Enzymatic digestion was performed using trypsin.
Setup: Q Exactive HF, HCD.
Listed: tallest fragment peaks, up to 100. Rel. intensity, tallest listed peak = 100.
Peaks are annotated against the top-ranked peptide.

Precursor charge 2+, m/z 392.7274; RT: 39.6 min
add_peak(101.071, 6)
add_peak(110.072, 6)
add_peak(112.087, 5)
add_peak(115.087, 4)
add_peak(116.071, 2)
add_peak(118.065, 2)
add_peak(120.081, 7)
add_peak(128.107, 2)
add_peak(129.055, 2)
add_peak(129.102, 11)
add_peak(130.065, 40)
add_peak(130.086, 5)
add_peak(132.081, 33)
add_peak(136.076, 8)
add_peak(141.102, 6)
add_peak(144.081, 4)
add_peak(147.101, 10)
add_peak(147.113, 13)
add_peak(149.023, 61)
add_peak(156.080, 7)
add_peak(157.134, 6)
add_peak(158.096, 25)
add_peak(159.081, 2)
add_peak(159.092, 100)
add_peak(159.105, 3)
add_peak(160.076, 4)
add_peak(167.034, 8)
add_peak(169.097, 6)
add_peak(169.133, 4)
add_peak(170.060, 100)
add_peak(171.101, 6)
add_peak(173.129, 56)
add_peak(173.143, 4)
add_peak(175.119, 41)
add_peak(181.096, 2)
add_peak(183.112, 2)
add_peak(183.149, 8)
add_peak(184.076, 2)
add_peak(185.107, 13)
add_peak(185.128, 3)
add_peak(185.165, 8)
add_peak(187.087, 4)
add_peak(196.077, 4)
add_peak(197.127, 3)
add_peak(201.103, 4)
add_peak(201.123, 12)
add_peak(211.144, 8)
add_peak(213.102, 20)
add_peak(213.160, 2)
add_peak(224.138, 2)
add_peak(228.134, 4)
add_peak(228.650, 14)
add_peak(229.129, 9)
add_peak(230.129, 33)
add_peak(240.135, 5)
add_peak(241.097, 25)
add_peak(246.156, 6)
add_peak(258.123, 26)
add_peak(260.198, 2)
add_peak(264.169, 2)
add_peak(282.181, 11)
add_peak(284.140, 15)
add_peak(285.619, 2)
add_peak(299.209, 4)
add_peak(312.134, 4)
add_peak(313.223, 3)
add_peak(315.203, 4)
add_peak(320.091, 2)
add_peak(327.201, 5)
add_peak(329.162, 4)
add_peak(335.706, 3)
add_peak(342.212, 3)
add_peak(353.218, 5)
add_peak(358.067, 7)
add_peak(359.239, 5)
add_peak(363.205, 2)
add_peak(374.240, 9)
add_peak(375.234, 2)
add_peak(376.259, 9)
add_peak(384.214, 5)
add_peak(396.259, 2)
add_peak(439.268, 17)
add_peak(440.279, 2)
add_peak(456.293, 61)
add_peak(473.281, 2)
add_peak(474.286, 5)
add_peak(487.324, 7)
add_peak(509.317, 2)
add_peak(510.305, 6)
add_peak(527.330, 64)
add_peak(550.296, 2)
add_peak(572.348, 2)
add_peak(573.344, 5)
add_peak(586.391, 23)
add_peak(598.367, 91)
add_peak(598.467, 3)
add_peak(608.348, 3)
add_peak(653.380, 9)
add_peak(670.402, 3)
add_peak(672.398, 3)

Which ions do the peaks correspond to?
- imm(R-NH3), 112.09
- imm(W), 159.09
- y1, 175.12
- y4 2+, 228.65
- y2-NH3, 229.13
- a2, 230.13
- internal AAP, 240.14
- y2, 246.16
- b2, 258.12
- y5 2+, 264.17
- internal APL, 282.18
- b3, 329.16
- y3-NH3, 342.21
- internal AAPL, 353.22
- y3, 359.24
- precursor-NH3 2+, 384.21
- y4-NH3, 439.27
- y4, 456.29
- y5-NH3, 510.31
- y5, 527.33
- y6, 598.37

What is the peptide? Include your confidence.
1) WAAPLAR | confident

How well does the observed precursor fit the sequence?
The computed m/z is 392.7269; the error is therefore +1.4 ppm.

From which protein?
Cilia- and flagella-associated protein 46 (CFAP46, A8ICS9), residues 530 to 536.